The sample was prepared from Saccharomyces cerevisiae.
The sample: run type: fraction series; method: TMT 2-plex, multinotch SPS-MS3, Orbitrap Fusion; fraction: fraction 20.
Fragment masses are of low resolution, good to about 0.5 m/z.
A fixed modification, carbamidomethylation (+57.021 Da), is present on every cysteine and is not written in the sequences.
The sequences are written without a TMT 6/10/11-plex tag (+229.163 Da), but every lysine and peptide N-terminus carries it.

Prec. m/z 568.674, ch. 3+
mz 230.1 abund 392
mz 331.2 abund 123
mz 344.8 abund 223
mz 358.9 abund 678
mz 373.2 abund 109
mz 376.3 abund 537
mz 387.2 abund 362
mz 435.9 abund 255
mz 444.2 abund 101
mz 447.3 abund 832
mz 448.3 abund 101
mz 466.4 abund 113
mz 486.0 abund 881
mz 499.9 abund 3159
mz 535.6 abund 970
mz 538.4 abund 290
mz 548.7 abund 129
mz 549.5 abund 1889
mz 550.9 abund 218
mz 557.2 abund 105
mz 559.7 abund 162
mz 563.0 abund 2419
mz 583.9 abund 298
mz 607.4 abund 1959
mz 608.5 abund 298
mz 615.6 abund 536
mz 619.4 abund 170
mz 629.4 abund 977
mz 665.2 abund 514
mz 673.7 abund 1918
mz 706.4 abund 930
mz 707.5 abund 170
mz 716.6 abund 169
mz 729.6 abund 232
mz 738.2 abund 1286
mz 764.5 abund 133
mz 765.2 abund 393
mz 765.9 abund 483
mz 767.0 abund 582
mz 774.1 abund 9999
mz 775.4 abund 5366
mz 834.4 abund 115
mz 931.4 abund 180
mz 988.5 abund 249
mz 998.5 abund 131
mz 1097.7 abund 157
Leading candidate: EKGPQVCAK
Match confidence: 0.99
Lower-ranked matches: none found
Modifications: only the fixed ones
Chemical formula: C66[13C]12H133N16[15N]3O20S
Share of listed intensity explained: 42%
Bond coverage: 8 of 8
Protein: DNA-directed RNA polymerase II subunit RPB1 (RPO21, P04050)
Protein positions: 636-644
Protein's organism: Saccharomyces cerevisiae
Assignments: 499.9 [b5++], 563.0 [prec-H2O+++], 607.4 [y3], 673.7 [y8++], 549.5 [b6++], 629.4 [b7++], 706.4 [y4], 447.3 [y2], 358.9 [b2++], 376.3 [y1], 387.2 [b3++], 608.5 [y3 13C], 435.9 [b4++], 988.5 [y7], 344.8 [y4-H2O++], 707.5 [y4 13C], 1097.7 [b6], 834.4 [y5], 448.3 [y2 13C]